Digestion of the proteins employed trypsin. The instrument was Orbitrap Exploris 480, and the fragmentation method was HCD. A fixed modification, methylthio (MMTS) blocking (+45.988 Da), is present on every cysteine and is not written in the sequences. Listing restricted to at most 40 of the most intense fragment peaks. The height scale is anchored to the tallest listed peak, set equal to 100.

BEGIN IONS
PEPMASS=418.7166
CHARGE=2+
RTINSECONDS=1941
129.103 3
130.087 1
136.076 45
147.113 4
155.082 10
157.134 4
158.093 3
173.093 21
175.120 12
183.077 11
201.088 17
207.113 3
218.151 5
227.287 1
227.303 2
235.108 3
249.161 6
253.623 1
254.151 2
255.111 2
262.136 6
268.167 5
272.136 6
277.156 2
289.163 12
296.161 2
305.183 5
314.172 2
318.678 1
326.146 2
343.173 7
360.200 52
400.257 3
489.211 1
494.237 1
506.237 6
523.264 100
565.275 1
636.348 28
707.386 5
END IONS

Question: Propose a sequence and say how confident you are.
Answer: EAIYANR [confident, 99%]

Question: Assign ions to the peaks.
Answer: 136.076 -> immonium Y; 158.093 -> y(1)-NH3; 173.093 -> a(2); 175.120 -> y(1); 183.077 -> b(2)-H2O; 201.088 -> b(2); 207.113 -> int. YA-CO; 235.108 -> int. YA; 249.161 -> int. IY-CO; 253.623 -> y(4)-NH3²⁺; 262.136 -> y(4)²⁺; 272.136 -> y(2)-NH3; 277.156 -> int. IY; 289.163 -> y(2); 296.161 -> b(3)-H2O; 314.172 -> b(3); 318.678 -> y(5)²⁺; 343.173 -> y(3)-NH3; 360.200 -> y(3); 506.237 -> y(4)-NH3; 523.264 -> y(4); 636.348 -> y(5); 707.386 -> y(6)

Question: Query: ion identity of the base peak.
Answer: m/z 523.264 represents y(4), namely the last 4 residues (YANR), charge 1+.

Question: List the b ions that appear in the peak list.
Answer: b2 and b3.

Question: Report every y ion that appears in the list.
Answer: y1, y2, y3, y4, y5 and y6.

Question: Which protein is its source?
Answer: Signal recognition particle subunit SRP72 (At1g67680, Q9FXD4), residues 329 to 335; number of other genes with the same peptide: 8.